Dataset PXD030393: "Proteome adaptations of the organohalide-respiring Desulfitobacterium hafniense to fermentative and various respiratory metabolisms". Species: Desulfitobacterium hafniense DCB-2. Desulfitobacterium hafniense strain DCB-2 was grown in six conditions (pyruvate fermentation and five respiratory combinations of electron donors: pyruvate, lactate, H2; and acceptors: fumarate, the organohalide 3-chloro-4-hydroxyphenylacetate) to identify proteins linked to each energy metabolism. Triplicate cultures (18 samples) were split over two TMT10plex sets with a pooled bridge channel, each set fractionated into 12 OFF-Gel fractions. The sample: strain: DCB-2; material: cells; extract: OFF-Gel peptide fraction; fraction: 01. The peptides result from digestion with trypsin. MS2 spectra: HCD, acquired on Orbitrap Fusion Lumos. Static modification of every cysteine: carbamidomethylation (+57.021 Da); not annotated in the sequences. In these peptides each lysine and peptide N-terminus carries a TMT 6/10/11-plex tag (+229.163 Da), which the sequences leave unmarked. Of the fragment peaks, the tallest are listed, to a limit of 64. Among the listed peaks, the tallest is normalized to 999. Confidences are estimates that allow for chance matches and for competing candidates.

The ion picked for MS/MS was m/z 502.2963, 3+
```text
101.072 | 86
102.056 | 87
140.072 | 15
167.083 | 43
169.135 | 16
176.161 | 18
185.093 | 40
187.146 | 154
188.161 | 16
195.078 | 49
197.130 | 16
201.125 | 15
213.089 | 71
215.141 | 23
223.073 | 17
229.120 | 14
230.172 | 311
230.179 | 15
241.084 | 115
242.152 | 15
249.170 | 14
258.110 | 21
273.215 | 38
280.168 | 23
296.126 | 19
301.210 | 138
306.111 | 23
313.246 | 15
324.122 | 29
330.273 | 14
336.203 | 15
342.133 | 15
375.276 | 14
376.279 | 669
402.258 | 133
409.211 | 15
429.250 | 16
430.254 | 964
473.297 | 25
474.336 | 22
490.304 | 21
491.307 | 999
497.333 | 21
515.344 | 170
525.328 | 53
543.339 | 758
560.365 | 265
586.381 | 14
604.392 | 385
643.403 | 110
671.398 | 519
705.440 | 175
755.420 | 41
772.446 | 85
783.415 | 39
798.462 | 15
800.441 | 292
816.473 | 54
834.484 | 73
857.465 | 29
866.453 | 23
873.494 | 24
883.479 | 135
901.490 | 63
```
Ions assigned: y1 +K 376.279, y2 +D 491.307, y3 +L 604.392, y4 +T 705.440, y5 +E 834.484, b1 +A 301.210, b2 +E 430.254, b3 +L 543.339, b4 +Q 671.398, b5 +E 800.441, b6 +T 901.490, y2-H2O 473.297, y3-H2O 586.381, y5-H2O 816.473, b3-H2O 525.328, b5-NH3 783.415, b6-H2O 883.479, a1 273.215, a2 402.258, a3 515.344, a4 643.403, a5 772.446, a6 873.494, internal TL-CO 187.146, internal TL-H2O 197.130, internal LD-CO 201.125, internal TL 215.141, internal LD 229.120, internal LQ 242.152, internal QE 258.110, Q immonium 101.072, E immonium 102.056, cleaved tag 230.172
Assignment: AELQETLDK (near certain, 99%)
Calculated monoisotopic mass: 1503.8550 Da
Protein: Selenocysteine-specific elongation factor (Dhaf_4266, B8FUK1)
Protein's organism: Desulfitobacterium hafniense